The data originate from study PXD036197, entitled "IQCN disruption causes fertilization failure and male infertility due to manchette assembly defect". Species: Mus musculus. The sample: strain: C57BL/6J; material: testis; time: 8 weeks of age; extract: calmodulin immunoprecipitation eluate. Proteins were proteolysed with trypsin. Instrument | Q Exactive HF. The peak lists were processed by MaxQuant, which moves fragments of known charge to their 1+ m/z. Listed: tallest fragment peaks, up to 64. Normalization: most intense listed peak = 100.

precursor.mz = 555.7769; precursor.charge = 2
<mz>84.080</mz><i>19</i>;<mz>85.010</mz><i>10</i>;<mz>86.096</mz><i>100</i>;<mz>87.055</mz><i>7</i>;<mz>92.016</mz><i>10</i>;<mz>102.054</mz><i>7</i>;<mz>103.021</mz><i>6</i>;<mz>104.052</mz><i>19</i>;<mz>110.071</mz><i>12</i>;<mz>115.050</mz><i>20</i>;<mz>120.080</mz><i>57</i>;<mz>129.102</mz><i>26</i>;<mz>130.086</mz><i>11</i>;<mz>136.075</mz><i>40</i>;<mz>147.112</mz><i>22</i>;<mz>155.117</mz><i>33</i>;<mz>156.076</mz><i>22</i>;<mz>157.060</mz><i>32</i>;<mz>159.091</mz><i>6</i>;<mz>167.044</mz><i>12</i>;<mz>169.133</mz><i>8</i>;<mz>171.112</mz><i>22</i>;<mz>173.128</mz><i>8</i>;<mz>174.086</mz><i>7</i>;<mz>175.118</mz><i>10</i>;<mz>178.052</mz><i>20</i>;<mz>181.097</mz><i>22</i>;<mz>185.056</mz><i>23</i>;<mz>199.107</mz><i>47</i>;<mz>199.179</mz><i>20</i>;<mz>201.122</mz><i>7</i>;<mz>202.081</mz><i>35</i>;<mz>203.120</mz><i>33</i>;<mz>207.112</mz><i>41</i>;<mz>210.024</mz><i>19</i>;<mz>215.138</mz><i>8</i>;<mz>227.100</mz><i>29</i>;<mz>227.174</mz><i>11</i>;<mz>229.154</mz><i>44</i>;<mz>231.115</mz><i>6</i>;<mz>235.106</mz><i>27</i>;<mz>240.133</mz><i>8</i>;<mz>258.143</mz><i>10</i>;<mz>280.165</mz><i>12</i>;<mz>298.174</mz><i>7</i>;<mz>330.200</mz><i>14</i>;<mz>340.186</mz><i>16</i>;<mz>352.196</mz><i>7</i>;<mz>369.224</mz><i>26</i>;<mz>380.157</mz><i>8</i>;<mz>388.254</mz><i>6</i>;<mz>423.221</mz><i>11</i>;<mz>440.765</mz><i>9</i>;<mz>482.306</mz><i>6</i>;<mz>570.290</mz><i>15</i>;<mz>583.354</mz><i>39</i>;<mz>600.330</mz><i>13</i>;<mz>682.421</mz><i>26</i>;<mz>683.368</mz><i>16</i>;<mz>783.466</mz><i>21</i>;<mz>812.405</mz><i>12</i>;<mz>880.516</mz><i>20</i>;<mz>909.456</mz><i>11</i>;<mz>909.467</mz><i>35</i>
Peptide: SNPELFFEK (0.99)
Modified residues: none | Theoretical neutral mass: 1109.5393 Da | Intensity explained: 34% | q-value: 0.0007 | Protein's organism: Mus musculus | Measured neutral mass: 1109.539 Da | Residues whose order the peaks leave open: S1-N2, F7-E8
Fragment assignments: imm L/I (86.096) | imm F (120.080) | y(7)+ (909.467) | b(2)+ (202.081) | y(1)-H2O+ (129.102) | b(2)-NH3+ (185.056) | y(1)+ (147.112) | imm K-NH3 (84.080) | y(5)+ (683.368) | PEL internal (340.186) | y(4)+ (570.290) | y(6)+ (812.405) | y(3)+ (423.221) | y(1)-NH3+ (130.086) | y(2)-H2O+ (258.143) | imm E (102.054) | imm N (87.055) | a(2)+ (174.086)